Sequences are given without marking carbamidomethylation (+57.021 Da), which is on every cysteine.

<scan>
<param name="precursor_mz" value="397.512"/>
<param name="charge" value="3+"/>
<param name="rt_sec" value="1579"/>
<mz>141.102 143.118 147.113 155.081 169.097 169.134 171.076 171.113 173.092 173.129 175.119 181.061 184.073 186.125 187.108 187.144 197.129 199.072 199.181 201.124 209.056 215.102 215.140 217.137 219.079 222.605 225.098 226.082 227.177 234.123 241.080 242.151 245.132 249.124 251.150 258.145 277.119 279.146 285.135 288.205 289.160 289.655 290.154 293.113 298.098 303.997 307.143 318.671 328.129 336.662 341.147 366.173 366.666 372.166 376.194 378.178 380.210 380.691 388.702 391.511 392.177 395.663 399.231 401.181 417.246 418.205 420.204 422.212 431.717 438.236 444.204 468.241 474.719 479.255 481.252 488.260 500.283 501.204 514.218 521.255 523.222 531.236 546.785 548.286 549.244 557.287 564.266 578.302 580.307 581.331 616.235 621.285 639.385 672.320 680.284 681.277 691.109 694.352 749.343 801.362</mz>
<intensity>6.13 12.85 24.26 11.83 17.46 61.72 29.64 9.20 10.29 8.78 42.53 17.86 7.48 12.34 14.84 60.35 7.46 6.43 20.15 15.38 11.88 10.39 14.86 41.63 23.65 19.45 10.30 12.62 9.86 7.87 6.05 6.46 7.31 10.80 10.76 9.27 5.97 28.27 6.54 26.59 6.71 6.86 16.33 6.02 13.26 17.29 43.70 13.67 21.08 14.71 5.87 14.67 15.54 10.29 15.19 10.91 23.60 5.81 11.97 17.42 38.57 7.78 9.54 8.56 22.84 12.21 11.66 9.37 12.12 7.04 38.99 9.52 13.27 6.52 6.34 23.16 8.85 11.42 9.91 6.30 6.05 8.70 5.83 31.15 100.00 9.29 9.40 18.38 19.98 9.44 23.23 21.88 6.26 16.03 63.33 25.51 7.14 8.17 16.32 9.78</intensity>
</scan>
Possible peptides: {"QNFEDLHCK": 0.99}
PTMs: only the fixed ones
From protein: Rab GTPase-activating protein 1 (RABGAP1, F1N746)
Species: Bos taurus
Observed mass: 1189.514 Da
Identified fragments: 147.11 (y1), 222.61 (y3++), 225.10 (b2-H2O), 226.08 (b2-NH3), 279.15 (y4++), 307.14 (y2), 336.66 (y5++), 372.17 (b3-H2O), 391.51 (p-H2O+++), 392.18 (y6-H2O++), 401.18 (y6++), 444.20 (y3), 474.72 (y7++), 501.20 (b4-H2O), 523.22 (y8-NH3++), 557.29 (y4), 616.24 (b5-H2O), 672.32 (y5), 801.36 (y6)

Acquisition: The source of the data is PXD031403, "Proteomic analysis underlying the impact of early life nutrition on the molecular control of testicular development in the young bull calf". The sample was obtained from Bos taurus. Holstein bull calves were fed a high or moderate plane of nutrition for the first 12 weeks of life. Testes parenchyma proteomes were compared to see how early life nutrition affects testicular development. Experimental condition: material: testes parenchyma. Protease used: trypsin. Data were collected with HCD fragmentation on Q Exactive.